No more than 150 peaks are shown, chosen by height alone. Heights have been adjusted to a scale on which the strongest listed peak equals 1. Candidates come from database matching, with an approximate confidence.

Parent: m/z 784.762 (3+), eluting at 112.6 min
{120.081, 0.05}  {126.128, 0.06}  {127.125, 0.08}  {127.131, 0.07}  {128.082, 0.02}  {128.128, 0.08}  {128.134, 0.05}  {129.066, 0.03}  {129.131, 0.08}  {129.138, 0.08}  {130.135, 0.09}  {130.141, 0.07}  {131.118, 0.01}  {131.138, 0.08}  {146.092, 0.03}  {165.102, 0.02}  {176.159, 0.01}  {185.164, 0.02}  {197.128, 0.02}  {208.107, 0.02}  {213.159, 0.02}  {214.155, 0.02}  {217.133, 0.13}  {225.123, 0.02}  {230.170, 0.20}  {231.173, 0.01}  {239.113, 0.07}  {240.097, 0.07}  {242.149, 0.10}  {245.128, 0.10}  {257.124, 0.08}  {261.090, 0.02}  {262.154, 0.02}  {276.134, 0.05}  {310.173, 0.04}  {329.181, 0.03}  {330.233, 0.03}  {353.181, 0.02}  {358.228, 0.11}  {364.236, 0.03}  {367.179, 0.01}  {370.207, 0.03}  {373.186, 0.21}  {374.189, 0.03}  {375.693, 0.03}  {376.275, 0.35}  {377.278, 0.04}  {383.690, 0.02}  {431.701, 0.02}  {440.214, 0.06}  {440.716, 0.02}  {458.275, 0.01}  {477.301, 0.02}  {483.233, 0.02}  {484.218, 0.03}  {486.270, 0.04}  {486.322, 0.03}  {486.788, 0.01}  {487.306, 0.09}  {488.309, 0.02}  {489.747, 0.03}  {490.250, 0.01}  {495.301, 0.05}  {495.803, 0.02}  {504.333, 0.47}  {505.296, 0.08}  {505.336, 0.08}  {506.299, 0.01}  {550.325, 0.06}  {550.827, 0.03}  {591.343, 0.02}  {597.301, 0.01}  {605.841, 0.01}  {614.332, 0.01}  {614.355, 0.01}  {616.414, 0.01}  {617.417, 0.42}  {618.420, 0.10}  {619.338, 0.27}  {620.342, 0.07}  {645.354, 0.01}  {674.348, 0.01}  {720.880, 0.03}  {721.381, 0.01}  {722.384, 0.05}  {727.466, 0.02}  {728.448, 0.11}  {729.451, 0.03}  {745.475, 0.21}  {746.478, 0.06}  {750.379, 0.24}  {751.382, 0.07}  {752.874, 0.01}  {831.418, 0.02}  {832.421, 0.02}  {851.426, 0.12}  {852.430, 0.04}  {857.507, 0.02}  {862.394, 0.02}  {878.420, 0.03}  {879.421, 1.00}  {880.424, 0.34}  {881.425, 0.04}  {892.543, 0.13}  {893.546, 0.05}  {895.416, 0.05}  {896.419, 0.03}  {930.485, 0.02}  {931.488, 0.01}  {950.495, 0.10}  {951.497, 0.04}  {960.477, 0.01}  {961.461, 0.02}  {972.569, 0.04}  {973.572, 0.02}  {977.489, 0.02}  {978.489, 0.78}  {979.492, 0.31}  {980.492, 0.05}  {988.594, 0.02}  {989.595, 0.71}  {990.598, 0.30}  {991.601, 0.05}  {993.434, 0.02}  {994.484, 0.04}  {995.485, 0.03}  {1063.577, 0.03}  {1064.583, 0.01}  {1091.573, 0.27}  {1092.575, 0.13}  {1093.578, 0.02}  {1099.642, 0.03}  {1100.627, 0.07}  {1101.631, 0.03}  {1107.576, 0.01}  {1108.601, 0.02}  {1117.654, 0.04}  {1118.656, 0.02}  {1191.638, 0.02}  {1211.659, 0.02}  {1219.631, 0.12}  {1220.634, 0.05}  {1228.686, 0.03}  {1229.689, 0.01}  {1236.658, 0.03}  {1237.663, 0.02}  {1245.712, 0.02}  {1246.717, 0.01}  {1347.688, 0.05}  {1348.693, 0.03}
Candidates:
#1 (+229.16)-QFNM(+15.99)EVIQQPFQLQK(+229.16) | 85%
#2 (+229.16)-QFNMEVIQQP(+15.99)FQLQK(+229.16) | 10%
Same sequence; the site is what is uncertain.
Formula: C101[13C]8H172N24[15N]2O29S | Backbone bonds with an ion: 13 of 14 | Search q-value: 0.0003 | Residues whose order the peaks leave open: M4-E5
Peak labels for the leading candidate: 989.595 y_6+; 504.333 y_2+; 617.417 y_3+; 376.275 y_1+; 990.598 y_6+ iso1; 619.338 b_3+; 373.186 internal QPF; 745.475 y_4+; 230.170 cleaved tag; 892.543 y_5+; 217.133 internal PF-CO; 728.448 y_4-NH3+; 358.228 b_1+; 242.149 internal IQ; 245.128 internal PF; 618.420 y_3+ iso1; 487.306 y_2-NH3+; 130.135 reporter ion; 131.138 reporter ion; 505.296 b_2+; 129.131 reporter ion; 505.336 y_2+ iso1; 129.138 reporter ion; 127.125 reporter ion; 257.124 internal QQ; 128.128 reporter ion; 127.131 reporter ion; 130.141 reporter ion; 1100.627 y_7-NH3+; 620.342 b_3+ iso1; 746.478 y_4+ iso1; 126.128 reporter ion; 120.081 immonium F; 276.134 internal FQ; 495.301 y_6++; 895.416 b_5+; 128.134 reporter ion; 893.546 y_5+ iso1; 991.601 y_6+ iso2; 972.569 y_6-NH3+; 1117.654 y_7+; 994.484 b_6+; 486.270 internal PFQL; 377.278 y_1+ iso1; 374.189 internal QPF iso1; 1101.631 y_7-NH3+ iso1; 486.322 y_2-H2O+; 729.451 y_4-NH3+ iso1; 995.485 b_6+ iso1; 370.207 internal IQQ; 896.419 b_5+ iso1; 330.233 a_1+; 1228.686 y_8-NH3+; 495.803 y_6++ iso1; 831.418 b_5-CH4SO+; 1245.712 y_8+; 1118.656 y_7+ iso1; 930.485 b_6-CH4SO+; 973.572 y_6-NH3+ iso1; 727.466 y_4-H2O+; 214.155 internal IQ-CO; 185.164 internal VI-CO; 591.343 a_3+; 213.159 internal VI; 477.301 a_2+; 832.421 b_5-CH4SO+ iso1; 488.309 y_2-NH3+ iso1; 931.488 b_6-CH4SO+ iso1; 231.173 cleaved tag iso1; 614.332 internal PFQLQ; 506.299 b_2+ iso1; 1107.576 b_7+; 486.788 y_6-NH3++; 1229.689 y_8-NH3+ iso1; 1246.717 y_8+ iso1

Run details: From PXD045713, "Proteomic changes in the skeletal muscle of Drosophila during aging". Source species: Drosophila melanogaster. The sample: run type: fraction series; strain: w1118; material: thorax (skeletal muscle), male; mixed conditions: age 1 week and 8 weeks; fraction: 4. Digestion: trypsin. MS2 spectra: HCD, acquired on Orbitrap Fusion.